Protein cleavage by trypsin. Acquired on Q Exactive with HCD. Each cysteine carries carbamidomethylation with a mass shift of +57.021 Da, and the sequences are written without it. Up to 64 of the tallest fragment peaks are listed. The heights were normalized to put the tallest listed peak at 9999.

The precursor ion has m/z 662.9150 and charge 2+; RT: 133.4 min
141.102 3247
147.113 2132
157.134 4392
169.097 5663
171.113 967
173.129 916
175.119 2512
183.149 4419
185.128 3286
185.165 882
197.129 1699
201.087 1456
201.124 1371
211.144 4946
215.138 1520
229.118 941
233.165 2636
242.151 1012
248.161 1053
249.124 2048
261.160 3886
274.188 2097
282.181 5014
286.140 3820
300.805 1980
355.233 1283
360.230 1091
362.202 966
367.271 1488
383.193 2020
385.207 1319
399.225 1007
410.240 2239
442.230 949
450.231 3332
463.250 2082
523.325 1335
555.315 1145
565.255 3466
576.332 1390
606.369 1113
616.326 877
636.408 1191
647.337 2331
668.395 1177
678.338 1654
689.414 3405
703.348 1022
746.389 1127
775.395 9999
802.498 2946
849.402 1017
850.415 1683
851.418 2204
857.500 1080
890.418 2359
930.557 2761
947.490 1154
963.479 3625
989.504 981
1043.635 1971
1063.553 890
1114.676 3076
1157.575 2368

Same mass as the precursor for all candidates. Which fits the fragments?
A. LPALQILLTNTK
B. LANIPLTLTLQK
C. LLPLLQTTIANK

The peptide is LPALQILLTNTK (A). Number of matched b and y ions: 15 for A, 3 for B and 3 for C.

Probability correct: 99%
Fragment ions: y1 147.113; a2 183.149; b2 211.144; y2 248.161; b3 282.181; internal-LQI 355.233; y3 362.202; internal-PALQ 410.240; y4 463.250; b5 523.325; y5 576.332; y11++ 606.369; b6 636.408; y6 689.414; y7 802.498; y8 930.557; y9 1043.635; y10 1114.676
Apparently also in the isolation window: AIAELGIYPAVDPLDSTSR, 3+, precursor 663.35. Ions: y1 175.119; b2 185.128; b4 385.207; y4 450.231; b6 555.315; y5 565.255; b7 668.395; y6 678.338; y7 775.395; y8 890.418; y11 1157.575